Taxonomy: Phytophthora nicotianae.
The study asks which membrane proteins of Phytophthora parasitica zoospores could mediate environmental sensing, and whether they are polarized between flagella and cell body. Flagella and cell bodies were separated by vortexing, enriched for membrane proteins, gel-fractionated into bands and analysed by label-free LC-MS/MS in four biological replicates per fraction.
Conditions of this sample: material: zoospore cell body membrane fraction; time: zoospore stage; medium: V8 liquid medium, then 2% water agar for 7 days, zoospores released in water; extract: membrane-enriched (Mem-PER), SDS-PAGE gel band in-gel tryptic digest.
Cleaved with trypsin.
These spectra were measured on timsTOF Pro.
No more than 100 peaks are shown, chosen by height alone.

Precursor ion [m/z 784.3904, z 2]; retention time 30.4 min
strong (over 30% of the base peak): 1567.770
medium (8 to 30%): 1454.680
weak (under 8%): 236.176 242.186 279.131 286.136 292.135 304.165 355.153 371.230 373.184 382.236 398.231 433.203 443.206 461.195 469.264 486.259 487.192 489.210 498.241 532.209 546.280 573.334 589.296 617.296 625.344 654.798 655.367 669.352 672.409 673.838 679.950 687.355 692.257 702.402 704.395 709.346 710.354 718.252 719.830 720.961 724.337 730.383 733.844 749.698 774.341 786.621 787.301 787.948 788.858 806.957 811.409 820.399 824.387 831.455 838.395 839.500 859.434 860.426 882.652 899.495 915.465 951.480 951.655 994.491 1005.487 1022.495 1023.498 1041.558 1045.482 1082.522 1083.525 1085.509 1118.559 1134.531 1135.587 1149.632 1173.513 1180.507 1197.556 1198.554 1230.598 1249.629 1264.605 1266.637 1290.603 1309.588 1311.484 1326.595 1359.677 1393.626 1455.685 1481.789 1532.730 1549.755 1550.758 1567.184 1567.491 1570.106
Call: LKEDMLEYLEER
ID confidence: 99%
Modifications: none
Chemical formula: C68H110N16O24S
Share of listed intensity explained: 88%
Backbone bonds with an ion: 10 of 11
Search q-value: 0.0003
Observed mass: 1566.766 Da
Fragment annotation: 1567.770 precursor, 1454.680 y11, 1326.595 y10, 1197.556 y9, 838.395 y6, 951.480 y7, 709.346 y5, 617.296 b5, 730.383 b6, 486.259 b4, 820.399 y6-H2O, 1022.495 b8, 546.280 y4, 1264.605 b10, 1082.522 y8, 1135.587 b9, 1083.525 y8 iso1, 710.354 y5 iso1, 433.203 y3, 994.491 a8, 1023.498 b8 iso1, 1198.554 y9 iso1, 371.230 b3, 242.186 b2, 1118.559 b9-NH3, 859.434 b7, 1455.685 y11 iso1, 304.165 y2, 654.798 y10-H2O^2, 1180.507 y9-NH3, 1309.588 y10-NH3